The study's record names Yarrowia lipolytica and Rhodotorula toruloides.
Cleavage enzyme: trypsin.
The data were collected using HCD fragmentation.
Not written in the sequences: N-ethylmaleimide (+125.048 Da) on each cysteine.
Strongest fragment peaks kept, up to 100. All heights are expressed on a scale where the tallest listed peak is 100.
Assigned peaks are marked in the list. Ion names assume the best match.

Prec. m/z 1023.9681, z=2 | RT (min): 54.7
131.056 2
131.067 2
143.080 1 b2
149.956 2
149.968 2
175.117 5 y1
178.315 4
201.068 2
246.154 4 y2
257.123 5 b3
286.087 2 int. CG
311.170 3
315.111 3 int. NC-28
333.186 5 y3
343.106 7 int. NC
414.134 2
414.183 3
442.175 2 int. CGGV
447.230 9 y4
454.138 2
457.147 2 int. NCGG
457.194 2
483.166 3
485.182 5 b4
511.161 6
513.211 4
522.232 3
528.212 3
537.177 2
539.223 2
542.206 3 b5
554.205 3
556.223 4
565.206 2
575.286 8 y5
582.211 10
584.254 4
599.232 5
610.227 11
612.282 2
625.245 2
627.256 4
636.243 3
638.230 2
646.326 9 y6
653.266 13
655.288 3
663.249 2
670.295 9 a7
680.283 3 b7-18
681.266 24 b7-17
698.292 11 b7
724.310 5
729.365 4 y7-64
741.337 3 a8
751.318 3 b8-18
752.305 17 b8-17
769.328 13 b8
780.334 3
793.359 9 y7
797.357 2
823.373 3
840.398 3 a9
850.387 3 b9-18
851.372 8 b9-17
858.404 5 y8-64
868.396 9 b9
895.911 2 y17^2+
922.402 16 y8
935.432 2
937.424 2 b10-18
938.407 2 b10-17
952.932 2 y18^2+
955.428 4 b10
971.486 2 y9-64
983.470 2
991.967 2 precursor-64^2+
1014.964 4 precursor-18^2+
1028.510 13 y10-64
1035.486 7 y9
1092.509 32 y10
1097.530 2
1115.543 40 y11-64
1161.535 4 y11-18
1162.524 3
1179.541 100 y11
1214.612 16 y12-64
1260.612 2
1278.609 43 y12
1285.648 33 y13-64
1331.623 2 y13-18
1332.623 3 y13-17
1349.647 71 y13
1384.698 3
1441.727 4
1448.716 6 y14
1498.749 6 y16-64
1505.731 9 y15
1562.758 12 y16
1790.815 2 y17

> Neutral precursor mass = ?
Using (m/z − 1.00728) × 2, the mass is 2045.922 Da.

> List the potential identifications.
AANCGGVAVSGLEM(+15.99)AQNSAR
Confidence: secure

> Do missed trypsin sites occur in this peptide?
Zero.